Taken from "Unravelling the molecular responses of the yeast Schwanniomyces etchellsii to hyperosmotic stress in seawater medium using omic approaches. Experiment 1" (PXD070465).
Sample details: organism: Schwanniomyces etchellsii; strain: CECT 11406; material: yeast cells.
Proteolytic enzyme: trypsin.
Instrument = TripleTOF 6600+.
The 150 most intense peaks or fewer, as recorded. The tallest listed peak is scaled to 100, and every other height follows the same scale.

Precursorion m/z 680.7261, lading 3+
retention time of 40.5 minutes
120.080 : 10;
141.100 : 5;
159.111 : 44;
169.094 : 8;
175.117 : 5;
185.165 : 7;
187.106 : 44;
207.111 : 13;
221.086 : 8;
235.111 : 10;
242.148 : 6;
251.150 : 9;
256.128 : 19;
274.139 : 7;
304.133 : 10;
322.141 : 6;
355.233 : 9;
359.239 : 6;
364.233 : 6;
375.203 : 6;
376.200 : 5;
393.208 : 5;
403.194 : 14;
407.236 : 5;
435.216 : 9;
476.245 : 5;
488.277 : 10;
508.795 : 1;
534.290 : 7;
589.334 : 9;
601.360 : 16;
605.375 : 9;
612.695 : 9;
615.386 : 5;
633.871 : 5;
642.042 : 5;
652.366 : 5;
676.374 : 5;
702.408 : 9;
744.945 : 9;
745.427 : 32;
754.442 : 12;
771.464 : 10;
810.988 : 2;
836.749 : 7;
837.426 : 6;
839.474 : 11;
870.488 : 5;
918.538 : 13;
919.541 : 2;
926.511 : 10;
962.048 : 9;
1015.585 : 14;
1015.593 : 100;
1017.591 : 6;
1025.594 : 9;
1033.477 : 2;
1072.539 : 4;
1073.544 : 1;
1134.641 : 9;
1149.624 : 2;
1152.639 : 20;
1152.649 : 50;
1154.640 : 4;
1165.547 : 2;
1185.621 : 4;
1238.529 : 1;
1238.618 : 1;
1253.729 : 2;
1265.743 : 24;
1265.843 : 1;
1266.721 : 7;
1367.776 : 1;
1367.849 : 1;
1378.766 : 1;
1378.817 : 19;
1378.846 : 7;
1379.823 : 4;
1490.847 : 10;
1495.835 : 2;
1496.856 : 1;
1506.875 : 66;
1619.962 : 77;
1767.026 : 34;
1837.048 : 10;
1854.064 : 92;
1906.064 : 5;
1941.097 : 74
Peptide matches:
  VSSFIQLLHPFGILEIAR (0.99)
Molecular formula: C97H154N24O24; Theoretical neutral mass: 2039.1568 Da; Error: -0.2 ppm; Intensity explained: 74%; Backbone bonds with an ion: 15 of 17; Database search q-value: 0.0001; Observed mass: 2039.156 Da
Explained peaks: 120.080 = imm(F) | 159.111 = a2+ | 169.094 = b2-H2O+ | 175.117 = y1+ | 187.106 = b2+ | 242.148 = internal IQ | 251.150 = internal LH | 256.128 = b3-H2O+ | 274.139 = b3+ | 322.141 = internal SSF | 355.233 = internal IQL | 359.239 = y3+ | 364.233 = internal LLH | 403.194 = b4-H2O+ | 488.277 = y4+ | 534.290 = b5+ | 601.360 = y5+ | 744.945 = y13-H2O++ | 745.427 = y13-NH3++ | 754.442 = y7-NH3+ | 771.464 = y7+ | 918.538 = y8+ | 919.541 = y8+ isotope | 962.048 = y17-H2O++ | 1015.593 = y9+ | 1134.641 = y10-H2O+ | 1152.649 = y10+ | 1265.743 = y11+ | 1378.817 = y12+ | 1379.823 = y12+ isotope | 1506.875 = y13+ | 1619.962 = y14+ | 1767.026 = y15+ | 1837.048 = y16-NH3+ | 1854.064 = y16+ | 1941.097 = y17+